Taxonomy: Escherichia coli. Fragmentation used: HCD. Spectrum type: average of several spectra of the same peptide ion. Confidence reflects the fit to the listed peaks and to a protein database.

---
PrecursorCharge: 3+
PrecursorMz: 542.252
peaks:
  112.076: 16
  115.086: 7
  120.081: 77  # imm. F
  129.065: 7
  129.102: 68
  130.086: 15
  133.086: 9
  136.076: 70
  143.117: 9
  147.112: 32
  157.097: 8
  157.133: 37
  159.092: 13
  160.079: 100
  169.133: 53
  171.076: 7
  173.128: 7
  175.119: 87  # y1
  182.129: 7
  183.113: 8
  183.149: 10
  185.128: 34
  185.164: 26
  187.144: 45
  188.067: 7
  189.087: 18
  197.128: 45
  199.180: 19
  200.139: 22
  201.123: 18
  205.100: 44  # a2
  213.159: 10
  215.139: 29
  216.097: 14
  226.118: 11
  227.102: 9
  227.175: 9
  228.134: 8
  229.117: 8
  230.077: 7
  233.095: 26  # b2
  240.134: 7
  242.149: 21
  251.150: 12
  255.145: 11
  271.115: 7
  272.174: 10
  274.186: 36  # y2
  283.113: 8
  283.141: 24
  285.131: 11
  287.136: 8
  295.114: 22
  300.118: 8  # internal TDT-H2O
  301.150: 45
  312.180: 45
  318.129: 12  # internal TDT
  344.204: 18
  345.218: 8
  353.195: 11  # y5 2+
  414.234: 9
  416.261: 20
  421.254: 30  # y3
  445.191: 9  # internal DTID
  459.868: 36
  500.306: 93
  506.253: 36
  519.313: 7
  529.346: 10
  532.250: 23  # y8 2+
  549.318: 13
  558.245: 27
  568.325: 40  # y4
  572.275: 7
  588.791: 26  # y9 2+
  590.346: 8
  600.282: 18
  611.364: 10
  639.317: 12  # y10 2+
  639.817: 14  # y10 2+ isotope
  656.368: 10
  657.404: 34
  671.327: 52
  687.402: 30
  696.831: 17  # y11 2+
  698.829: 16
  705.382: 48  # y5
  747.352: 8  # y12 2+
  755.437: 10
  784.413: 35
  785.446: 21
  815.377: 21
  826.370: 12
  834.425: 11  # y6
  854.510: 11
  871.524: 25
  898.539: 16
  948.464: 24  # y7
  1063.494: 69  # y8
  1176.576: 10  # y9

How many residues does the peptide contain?
Number of residues: 13.

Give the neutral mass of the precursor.
1623.734 Da, i.e. (m/z − 1.00728) × 3.

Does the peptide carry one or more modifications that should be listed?
The answer is no.

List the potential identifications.
MTDTIDNEHFFVR (high, 99%)

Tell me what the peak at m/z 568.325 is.
The signal at m/z 568.325 is annotated y4: the last 4 residues (FFVR), charge 1+.